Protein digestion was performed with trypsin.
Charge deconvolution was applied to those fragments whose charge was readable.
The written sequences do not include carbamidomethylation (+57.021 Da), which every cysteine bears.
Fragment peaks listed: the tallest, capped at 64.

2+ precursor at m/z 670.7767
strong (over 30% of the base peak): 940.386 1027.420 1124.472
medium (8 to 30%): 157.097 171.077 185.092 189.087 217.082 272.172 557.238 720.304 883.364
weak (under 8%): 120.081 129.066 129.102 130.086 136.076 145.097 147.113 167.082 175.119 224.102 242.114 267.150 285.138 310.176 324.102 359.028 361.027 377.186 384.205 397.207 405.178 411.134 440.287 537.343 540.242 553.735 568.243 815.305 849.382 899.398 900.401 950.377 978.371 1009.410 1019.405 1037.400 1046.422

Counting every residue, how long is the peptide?
11 residues.

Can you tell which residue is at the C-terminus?
K, lysine.

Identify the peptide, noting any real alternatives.
TDPSGYYCSYK (99%)

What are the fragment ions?
- 129.10: y1-H2O
- 130.09: y1-NH3
- 136.08: imm(Y)
- 147.11: y1
- 157.10: int(PS-CO)
- 167.08: int(PS-H2O)
- 185.09: int(PS)
- 189.09: a2
- 217.08: b2
- 224.10: int(PSG-H2O)
- 242.11: int(PSG)
- 310.18: y2
- 324.10: int(YC)
- 397.21: y3
- 405.18: int(PSGY)
- 411.13: int(YCS)
- 553.74: y9-H2O(2+)
- 557.24: y4
- 568.24: int(PSGYY)
- 720.30: y5
- 883.36: y6
- 940.39: y7
- 1009.41: y8-H2O
- 1027.42: y8
- 1124.47: y9

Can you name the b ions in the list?
b2.

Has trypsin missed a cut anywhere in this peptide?
No, none.